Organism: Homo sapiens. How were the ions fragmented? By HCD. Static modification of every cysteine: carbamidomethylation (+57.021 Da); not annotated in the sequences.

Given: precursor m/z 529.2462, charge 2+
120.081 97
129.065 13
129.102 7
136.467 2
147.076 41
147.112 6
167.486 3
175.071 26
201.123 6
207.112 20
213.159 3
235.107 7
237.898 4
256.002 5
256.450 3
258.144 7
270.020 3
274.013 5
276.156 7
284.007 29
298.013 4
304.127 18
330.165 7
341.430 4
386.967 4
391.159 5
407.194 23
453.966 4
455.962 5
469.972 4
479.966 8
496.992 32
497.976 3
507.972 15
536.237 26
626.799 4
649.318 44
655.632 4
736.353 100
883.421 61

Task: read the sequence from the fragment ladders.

Precursor (2+) at m/z 529.2462: neutral mass 1056.478 Da.

Reading from the C-terminal end, the y series starts at water plus a proton (19.018):
y1 147.112: +128.094 = K
y2 276.156: +129.044 = E
y3 407.194: +131.038 = M
y4 536.237: +129.043 = E
y5 649.318: +113.081 = L/I
y6 736.353: +87.035 = S
y7 883.421: +147.068 = F
Going from the last y ion to the whole peptide (MH+): 174.06 = maybe S + S

What the steps support is [gap 174.06]FSLEMEK; they leave the rest open. L is written for L/I.

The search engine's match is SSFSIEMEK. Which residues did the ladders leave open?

Gap 174.06 -> SS (174.064)
Its calculated mass is 1056.480 Da, and the precursor gives 1056.478.

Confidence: 99%
Interpreted peaks:
m/z 120.08: immonium F
m/z 129.10: y1-H2O
m/z 147.08: a2
m/z 147.11: y1
m/z 175.07: b2
m/z 201.12: internal SI
m/z 207.11: internal SF-CO
m/z 235.11: internal SF
m/z 258.14: y2-H2O
m/z 276.16: y2
m/z 304.13: b3-H2O
m/z 330.17: internal SIE
m/z 391.16: b4-H2O
m/z 407.19: y3
m/z 536.24: y4
m/z 649.32: y5
m/z 736.35: y6
m/z 883.42: y7